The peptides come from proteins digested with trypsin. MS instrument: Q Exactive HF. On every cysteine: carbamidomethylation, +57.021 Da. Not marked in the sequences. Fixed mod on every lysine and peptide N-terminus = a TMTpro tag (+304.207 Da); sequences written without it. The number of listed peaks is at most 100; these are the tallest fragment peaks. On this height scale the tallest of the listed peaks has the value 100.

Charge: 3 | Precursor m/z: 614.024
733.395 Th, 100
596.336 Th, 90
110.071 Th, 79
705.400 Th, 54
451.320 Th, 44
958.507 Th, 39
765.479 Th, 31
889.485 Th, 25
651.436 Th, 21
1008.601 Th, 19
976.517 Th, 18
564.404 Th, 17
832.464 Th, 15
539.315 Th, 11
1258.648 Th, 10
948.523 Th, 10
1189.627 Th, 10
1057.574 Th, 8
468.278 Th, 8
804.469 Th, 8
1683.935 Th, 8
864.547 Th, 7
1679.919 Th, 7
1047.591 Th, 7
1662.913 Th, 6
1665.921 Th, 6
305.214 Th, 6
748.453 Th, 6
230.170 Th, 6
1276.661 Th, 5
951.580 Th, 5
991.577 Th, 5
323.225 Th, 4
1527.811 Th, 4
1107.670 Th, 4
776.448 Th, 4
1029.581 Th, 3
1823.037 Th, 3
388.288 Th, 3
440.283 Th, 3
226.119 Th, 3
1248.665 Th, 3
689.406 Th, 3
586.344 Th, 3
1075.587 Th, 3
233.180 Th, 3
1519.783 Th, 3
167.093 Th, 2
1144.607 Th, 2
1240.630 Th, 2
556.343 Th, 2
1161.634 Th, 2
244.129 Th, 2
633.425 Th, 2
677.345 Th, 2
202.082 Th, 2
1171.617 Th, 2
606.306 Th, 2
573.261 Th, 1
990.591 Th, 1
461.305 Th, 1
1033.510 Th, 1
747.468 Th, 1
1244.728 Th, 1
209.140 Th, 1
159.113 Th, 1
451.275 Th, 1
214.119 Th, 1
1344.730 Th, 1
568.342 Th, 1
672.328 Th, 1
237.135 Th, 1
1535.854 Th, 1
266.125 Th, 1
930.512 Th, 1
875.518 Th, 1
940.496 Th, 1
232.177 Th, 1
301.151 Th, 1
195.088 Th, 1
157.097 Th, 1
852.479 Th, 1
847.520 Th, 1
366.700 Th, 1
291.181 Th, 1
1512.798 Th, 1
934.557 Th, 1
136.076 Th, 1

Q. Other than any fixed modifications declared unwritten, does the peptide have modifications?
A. None to report.

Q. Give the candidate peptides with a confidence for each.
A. YAGHVGSVNSIK
Match confidence: 0.99
Next best: n/a

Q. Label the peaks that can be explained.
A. 110.071 H immonium | 136.076 Y immonium | 157.097 internal-VG | 167.093 internal-GH-CO | 195.088 internal-GH | 202.082 internal-NS | 209.140 internal-HV-CO | 214.119 internal-VN | 226.119 internal-VGS-H2O | 237.135 internal-HV | 244.129 internal-VGS | 266.125 internal-AGH | 301.151 internal-SVN | 305.214 whole tag | 440.283 a1 | 451.320 y1 | 468.278 b1 | 539.315 b2 | 564.404 y2 | 568.342 a3 | 596.336 b3 | 633.425 y3-H2O | 651.436 y3 | 705.400 a4 | 733.395 b4 | 747.468 y4-H2O | 748.453 y4-NH3 | 765.479 y4 | 804.469 a5 | 832.464 b5 | 847.520 y5-NH3 | 864.547 y5 | 889.485 b6 | 934.557 y6-NH3 | 948.523 a7 | 951.580 y6 | 958.507 b7-H2O | 976.517 b7 | 990.591 y7-H2O | 991.577 y7-NH3 | 1008.601 y7 | 1047.591 a8 | 1057.574 b8-H2O | 1075.587 b8 | 1107.670 y8 | 1161.634 a9 | 1171.617 b9-H2O | 1189.627 b9 | 1244.728 y9 | 1248.665 a10 | 1258.648 b10-H2O | 1276.661 b10

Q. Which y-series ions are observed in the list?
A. y1, y2, y3, y4, y5, y6, y7, y8 and y9.

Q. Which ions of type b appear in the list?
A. b1, b2, b3, b4, b5, b6, b7, b8, b9 and b10.